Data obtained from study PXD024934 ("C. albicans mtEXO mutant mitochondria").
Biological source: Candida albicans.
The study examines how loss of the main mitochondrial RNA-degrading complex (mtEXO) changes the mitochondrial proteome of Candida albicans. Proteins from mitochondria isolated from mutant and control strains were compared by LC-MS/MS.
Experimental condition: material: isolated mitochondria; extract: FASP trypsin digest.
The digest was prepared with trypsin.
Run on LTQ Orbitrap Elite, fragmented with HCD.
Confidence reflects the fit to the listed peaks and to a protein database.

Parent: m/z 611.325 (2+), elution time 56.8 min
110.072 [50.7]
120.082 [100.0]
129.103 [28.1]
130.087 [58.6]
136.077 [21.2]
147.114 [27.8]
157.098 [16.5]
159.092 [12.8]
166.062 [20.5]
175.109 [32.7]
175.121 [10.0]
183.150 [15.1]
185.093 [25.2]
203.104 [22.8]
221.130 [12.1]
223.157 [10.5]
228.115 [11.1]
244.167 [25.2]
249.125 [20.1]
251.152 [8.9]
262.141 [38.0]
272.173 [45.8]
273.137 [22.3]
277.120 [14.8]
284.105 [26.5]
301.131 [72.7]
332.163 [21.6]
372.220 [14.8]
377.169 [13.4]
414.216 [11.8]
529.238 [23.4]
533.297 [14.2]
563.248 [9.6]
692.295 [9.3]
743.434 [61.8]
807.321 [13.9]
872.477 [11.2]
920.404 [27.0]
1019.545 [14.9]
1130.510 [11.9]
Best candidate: TTFEPISTTPK (prob. 0.99)
Modified residues: none
Backbone bonds with an ion: 6 of 10
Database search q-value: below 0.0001
Protein match: Peroxisomal hydratase-dehydrogenase-epimerase (FOX2, A0A1D8PJ13)
Protein positions: 719-729
Species: Candida albicans
Neutral mass: 1220.635 Da
Residues whose order the peaks leave open: P5-I6, S7-T9
Peak identities: 120.082 -> F immonium; 129.103 -> y1-H2O; 130.087 -> y1-NH3; 147.114 -> y1; 175.109 -> a2; 185.093 -> b2-H2O; 203.104 -> b2; 221.130 -> internal TF-CO; 244.167 -> y2; 249.125 -> internal TF; 277.120 -> internal FE; 332.163 -> b3-H2O; 372.220 -> y7++; 533.297 -> y5; 743.434 -> y7; 872.477 -> y8; 1019.545 -> y9
Looks chimeric with: YHLDEWDDK, charge 2, m/z 610.77; its peaks: 262.141 -> y2; 301.131 -> b2; 377.169 -> y3; 414.216 -> b3; 563.248 -> y4; 692.295 -> y5; 807.321 -> y6; 920.404 -> y7